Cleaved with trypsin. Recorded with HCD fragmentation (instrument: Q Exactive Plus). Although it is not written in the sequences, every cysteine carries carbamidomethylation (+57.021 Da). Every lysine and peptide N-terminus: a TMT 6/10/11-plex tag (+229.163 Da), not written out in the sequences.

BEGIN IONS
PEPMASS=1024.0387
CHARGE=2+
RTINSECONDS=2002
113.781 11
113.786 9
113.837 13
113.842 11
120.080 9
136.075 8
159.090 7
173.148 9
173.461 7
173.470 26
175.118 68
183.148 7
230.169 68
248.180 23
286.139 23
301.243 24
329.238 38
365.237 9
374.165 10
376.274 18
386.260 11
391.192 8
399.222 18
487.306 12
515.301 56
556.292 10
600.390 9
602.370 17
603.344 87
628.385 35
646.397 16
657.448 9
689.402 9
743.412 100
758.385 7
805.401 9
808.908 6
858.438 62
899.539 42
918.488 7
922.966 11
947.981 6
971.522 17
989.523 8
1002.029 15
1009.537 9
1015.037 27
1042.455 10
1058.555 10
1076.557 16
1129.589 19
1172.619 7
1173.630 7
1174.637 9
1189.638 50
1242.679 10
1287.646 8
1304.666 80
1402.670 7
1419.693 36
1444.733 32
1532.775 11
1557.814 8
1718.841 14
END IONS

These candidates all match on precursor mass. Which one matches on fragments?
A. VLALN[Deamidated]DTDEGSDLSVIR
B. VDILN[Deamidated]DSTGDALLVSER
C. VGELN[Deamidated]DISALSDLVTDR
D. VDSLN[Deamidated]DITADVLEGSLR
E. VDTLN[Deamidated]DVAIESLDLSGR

C
Match counts for b and y ions: 3 for A, 7 for B, 24 for C, 4 for D and 5 for E.

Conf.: very high, 99%
Assigned peaks: 175.118 y1 | 391.192 y3 | 603.344 y5 | 805.401 y7 | 918.488 y8 | 989.523 y9 | 1076.557 y10 | 1189.638 y11 | 1304.666 y12 | 1419.693 y13 | 1532.775 y14 | 1718.841 y16 | 329.238 b1 | 386.260 b2 | 515.301 b3 | 628.385 b4 | 743.412 b5 | 858.438 b6 | 971.522 b7 | 1058.555 b8 | 1129.589 b9 | 1242.679 b10 | 1444.733 b12 | 1557.814 b13 | 374.165 y3-17 | 1172.619 y11-17 | 1287.646 y12-17 | 1402.670 y13-17 | 758.385 y14-17^2 | 301.243 a1 | 487.306 a3 | 600.390 a4 | 1015.037 parent-18^2 | 230.169 whole tag | 1173.630 y11-17+i | 1174.637 y11-17+2i